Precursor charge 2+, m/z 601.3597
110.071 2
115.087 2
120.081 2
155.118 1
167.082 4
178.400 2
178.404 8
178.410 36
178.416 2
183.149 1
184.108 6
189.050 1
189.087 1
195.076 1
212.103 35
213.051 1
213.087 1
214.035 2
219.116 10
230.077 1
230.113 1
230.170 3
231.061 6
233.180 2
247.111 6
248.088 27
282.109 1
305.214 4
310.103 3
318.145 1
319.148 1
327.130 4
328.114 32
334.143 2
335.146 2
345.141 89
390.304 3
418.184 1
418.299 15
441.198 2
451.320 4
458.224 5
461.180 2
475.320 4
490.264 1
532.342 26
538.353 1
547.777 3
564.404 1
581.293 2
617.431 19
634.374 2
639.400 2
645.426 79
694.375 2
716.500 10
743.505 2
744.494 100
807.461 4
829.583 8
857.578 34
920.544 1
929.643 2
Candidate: [TMTpro]-LGGIVLPND, 0.99
Modifications: a TMTpro tag on the N-terminus
Share of listed intensity explained: 80%
Bonds covered: 7 of 8
Protein match: Integrin beta-1 (ITGB1, P05556)
Residues: 290-298
Residues the ladder does not order: N8-D9
Fragment annotation: 184.108 = PN-CO internal, 212.103 = PN internal, 230.077 = y2-H2O, 231.061 = y2-NH3, 248.088 = y2, 305.214 = cleaved tag, 327.130 = y3-H2O, 328.114 = y3-NH3, 345.141 = y3, 390.304 = a1, 418.299 = b1, 441.198 = y4-NH3, 458.224 = y4, 475.320 = b2, 532.342 = b3, 617.431 = a4, 645.426 = b4, 716.500 = a5, 744.494 = b5, 829.583 = a6, 857.578 = b6

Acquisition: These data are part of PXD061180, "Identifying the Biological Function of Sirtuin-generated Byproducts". The sample material stems from Homo sapiens. Sample conditions: strain: HCT116; material: cell lysate; extract: soluble fraction after 48-58 °C heat gradient; multiplexed treatments: water control, O-acetyl-ADP-ribose, ADP-ribose, nicotinamide, NAD, AMP (1 mM each). Digestion: trypsin. Instrument used: Orbitrap Fusion Lumos. Fragmentation used: HCD.